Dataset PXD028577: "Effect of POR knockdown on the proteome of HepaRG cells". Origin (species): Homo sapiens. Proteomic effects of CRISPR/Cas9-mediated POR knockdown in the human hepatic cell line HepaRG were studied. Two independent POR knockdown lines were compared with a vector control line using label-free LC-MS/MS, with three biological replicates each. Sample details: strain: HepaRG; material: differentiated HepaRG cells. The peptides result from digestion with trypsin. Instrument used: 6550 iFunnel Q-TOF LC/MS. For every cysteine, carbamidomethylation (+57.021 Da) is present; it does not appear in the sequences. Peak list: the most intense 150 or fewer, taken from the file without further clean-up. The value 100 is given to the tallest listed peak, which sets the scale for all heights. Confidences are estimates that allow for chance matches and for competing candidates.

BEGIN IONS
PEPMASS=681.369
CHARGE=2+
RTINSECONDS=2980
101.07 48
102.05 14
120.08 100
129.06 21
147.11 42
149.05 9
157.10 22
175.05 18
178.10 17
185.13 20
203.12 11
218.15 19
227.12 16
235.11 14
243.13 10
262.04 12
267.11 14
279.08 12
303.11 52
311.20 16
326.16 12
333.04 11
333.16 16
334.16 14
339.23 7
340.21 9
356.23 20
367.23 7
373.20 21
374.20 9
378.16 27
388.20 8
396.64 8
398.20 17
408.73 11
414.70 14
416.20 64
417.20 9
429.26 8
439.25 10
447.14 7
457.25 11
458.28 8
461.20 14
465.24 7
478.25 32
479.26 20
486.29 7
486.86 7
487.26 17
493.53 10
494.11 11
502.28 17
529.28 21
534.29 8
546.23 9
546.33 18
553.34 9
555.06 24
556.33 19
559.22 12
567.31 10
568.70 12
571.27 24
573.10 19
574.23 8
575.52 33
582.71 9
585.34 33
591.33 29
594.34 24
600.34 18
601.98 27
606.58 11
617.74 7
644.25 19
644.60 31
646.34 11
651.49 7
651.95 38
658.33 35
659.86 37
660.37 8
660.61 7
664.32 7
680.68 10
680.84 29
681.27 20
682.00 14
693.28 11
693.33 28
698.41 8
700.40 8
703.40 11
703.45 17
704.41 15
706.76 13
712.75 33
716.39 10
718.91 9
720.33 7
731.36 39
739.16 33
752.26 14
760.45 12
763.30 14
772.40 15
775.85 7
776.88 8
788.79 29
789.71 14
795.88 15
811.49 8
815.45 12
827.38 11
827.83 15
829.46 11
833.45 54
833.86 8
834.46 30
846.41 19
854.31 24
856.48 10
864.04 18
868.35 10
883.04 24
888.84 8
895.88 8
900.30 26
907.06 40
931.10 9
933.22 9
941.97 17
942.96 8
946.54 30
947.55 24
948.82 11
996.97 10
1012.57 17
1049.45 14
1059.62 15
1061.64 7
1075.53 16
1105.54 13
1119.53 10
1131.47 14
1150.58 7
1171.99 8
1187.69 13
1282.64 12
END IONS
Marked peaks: 147.11 [y1 +K]; 478.25 [y4 +TTE]; 591.33 [y5 +I]; 704.41 [y6 +I]; 833.45 [y7 +E]; 946.54 [y8 +L]; 1059.62 [y9 +L]; 1187.69 [y10 +Q]; 594.34 [y10 2+]; 175.05 [b1 +(+43.01)-M]; 303.11 [b2 +Q]; 416.20 [b3 +L]; 529.28 [b4 +L]; 658.33 [b5 +E]; 815.45 [y7-H2O]; 585.34 [y10-H2O 2+]; 388.20 [a3]; 101.07 [imm Q]; 102.05 [imm E]; 479.26 [y4 13C]; 834.46 [y7 13C]; 947.55 [y8 13C]
Candidates, best first:
1. (+43.01)-MQLLEIITTEK (90%)
Chemical formula: C59H104N14O20S | Calculated monoisotopic mass: 1360.7272 Da | Share of listed intensity explained: 25% | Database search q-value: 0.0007 | Protein: Trifunctional enzyme subunit alpha, mitochondrial (HADHA, P40939) | Residues: 506-516